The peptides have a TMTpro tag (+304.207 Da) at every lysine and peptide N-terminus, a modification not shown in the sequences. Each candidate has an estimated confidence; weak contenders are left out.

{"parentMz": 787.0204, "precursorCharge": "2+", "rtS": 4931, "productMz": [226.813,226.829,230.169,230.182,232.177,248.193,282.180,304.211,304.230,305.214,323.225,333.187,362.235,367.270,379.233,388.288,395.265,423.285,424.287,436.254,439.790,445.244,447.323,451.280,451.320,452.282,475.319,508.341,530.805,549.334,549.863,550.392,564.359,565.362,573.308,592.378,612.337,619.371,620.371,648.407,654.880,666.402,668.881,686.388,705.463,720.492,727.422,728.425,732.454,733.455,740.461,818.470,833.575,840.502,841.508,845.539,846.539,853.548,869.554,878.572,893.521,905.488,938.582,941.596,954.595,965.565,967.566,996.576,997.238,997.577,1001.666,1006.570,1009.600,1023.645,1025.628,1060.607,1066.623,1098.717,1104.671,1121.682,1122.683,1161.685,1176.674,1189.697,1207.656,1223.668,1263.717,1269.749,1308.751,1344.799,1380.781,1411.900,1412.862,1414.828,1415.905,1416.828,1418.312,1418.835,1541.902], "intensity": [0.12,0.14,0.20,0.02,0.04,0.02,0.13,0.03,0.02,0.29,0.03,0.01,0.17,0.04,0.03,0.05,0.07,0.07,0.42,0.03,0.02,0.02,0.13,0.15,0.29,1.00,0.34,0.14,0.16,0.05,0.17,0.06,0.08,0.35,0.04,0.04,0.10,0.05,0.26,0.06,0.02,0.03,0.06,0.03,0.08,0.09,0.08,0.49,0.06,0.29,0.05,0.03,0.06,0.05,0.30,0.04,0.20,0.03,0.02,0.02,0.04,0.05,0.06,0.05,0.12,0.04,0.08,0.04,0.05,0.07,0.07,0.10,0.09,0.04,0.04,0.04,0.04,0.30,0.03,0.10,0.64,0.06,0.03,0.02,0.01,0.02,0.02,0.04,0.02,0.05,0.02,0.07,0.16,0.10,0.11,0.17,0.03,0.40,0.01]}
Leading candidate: GLPPALGLVK (99%)
Chemical formula: C62[13C]14H131N13[15N]4O17 | Calculated monoisotopic mass: 1572.0260 Da | Bonds covered: 7 of 9 | Protein match: Adenine deaminase (ade, Q6MJY0) | Location: 447-456
Fragment annotation: 305.214 is intact tag; 362.235 is b1; 447.323 is a2; 451.320 is y1; 475.319 is b2; 549.863 is y8++; 550.392 is y2; 720.492 is y4; 740.461 is b5; 833.575 is y5; 853.548 is b6; 1001.666 is y7; 1023.645 is b8; 1098.717 is y8
Likely co-fragmented peptide: FPAIIYGGK [z=2] - 508.341 is y2; 549.334 is b2; 565.362 is y3; 620.371 is b3; 728.425 is y4; 733.455 is b4; 841.508 is y5; 846.539 is b5; 954.595 is y6; 1009.600 is b6; 1025.628 is y7; 1066.623 is b7; 1122.683 is y8

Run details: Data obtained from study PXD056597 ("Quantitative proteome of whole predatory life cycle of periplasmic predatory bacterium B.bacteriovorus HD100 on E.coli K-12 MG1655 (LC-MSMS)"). The sample was taken from Bdellovibrio bacteriovorus HD100. Recorded for this sample: strain: HD100 and K-12 MG1655; material: cell pellet; genotype: wild type; medium: Ca/HEPES buffer. Proteins were proteolysed with trypsin. Instrument for these spectra: Orbitrap Fusion Lumos.